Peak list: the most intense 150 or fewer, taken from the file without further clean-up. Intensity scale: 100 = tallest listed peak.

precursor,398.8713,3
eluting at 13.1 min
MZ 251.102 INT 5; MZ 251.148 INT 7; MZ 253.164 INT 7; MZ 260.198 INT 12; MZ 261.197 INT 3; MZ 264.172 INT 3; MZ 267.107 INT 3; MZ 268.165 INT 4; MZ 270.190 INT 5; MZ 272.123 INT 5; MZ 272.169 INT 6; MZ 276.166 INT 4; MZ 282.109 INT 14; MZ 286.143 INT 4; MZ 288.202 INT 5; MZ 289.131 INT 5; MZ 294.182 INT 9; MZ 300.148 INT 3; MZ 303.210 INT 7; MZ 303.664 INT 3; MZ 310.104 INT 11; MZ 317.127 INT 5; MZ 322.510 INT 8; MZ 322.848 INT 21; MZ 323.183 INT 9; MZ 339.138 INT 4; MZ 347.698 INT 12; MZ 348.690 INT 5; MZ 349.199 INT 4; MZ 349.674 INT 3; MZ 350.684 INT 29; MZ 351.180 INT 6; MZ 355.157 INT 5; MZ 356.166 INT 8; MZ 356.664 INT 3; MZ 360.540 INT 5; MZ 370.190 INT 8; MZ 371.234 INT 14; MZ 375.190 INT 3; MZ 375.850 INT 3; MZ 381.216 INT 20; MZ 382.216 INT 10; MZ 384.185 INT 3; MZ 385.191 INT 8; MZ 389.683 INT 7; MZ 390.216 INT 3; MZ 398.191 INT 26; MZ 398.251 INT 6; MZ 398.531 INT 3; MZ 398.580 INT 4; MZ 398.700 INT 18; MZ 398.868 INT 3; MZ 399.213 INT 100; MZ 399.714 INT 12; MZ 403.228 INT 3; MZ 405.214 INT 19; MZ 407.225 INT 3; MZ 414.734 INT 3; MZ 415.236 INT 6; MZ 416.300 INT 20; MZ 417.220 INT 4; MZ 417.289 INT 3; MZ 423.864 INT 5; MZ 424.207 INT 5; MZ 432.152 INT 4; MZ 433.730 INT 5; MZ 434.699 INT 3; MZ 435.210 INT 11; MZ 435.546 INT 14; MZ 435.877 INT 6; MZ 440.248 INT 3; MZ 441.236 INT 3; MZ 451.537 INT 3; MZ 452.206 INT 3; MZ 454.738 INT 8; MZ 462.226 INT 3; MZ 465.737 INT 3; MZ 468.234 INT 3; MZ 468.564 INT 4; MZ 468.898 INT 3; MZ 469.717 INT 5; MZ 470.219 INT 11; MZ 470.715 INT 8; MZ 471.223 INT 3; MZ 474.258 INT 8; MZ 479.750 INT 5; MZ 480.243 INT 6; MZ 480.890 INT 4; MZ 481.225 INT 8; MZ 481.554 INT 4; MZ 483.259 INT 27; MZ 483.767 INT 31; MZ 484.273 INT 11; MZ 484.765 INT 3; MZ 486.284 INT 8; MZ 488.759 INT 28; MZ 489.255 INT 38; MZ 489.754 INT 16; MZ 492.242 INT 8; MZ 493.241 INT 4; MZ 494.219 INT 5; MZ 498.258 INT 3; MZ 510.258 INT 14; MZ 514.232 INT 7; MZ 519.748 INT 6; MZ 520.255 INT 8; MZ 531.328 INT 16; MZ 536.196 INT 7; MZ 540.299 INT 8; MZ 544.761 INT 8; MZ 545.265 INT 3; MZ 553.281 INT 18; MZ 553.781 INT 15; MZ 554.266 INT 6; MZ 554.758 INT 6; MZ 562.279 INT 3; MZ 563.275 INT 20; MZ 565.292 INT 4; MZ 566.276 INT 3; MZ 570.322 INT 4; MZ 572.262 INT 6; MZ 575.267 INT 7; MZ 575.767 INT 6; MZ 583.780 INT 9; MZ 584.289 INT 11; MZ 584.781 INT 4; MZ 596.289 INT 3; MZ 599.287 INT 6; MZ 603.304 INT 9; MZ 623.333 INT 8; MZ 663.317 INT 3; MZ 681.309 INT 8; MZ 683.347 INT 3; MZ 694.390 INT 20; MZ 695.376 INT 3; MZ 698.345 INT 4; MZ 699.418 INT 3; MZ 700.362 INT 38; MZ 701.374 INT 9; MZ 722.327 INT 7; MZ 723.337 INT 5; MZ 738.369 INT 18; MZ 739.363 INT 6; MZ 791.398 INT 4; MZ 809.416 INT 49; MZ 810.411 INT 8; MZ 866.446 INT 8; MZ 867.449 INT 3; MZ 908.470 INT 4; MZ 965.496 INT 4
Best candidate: AEQKDLESFK
ID confidence: high
Runners-up: none found
Error: -0.6 ppm
Backbone bonds with an ion: 7 of 9
Source protein: Uncharacterized protein (MXAN_2454, Q1D9J9)
Species: Myxococcus xanthus
Order not fixed by the main ion series: E2-Q3, F9-K10
Fragment matches:
294.182 → y2
303.664 → y5-NH3^2+
375.190 → y9^3+
381.216 → y3
398.868 → parent^3+
433.730 → y7^2+
488.759 → y8-H2O^2+
489.255 → y8-NH3^2+
489.754 → y8-NH3^2+ isotope
492.242 → y4-H2O
493.241 → y4-H2O isotope
510.258 → y4
553.281 → y9-H2O^2+
553.781 → y9-H2O^2+ isotope
554.266 → b5-H2O
562.279 → y9^2+
572.262 → b5
623.333 → y5
738.369 → y6
866.446 → y7
867.449 → y7 isotope

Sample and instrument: The sample under study is from Myxococcus xanthus DK 1622. The sample: strain: DK1622 background; material: cells. Peptides were generated by digestion with trypsin. Instrument and fragmentation method: Orbitrap Exploris 480, HCD.